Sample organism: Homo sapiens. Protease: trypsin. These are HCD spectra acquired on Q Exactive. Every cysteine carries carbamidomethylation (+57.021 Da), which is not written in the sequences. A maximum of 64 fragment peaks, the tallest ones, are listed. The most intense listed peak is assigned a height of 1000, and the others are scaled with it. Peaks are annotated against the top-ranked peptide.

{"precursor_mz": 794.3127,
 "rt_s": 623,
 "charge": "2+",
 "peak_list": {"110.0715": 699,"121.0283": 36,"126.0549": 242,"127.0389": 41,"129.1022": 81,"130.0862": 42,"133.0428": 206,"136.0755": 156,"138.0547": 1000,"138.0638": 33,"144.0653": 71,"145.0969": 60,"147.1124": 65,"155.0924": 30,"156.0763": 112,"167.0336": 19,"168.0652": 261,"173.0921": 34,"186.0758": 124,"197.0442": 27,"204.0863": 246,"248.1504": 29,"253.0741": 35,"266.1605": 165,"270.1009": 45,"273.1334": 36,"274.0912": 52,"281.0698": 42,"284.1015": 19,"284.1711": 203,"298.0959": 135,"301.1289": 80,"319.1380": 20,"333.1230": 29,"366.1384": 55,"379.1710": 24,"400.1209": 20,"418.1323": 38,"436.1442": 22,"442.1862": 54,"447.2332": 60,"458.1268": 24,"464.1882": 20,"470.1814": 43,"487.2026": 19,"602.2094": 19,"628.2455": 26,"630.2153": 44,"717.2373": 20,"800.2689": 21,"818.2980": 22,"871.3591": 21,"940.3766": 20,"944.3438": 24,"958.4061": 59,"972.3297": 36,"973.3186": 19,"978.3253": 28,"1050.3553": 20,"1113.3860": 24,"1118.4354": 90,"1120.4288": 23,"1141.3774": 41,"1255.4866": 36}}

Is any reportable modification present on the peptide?
No.

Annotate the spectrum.
y1 147.1124
y2 284.1711
y3 447.2332
y7 958.4061
y8 1118.4354
y9 1255.4866
y9 2+ 628.2455
b2 173.0921
b3 333.1230
b4 470.1814
b5 630.2153
b6 717.2373
b7 818.2980
b8 978.3253
b9 1141.3774
y1-H2O 129.1022
y1-NH3 130.0862
y2-H2O 266.1605
b7-H2O 800.2689
a2 145.0969
a4 442.1862
a9 1113.3860
int CHC 458.1268
int YYH 464.1882
imm(H) 110.0715
imm(C(cam)) 133.0428
imm(Y) 136.0755

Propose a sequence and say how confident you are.
TACHCSTCYYHK, 99%

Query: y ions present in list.
y1, y2, y3, y7, y8 and y9.

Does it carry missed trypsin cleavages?
No missed sites.

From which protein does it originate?
Glycoprotein hormones alpha chain (CGA, P01215), residues 104 to 115.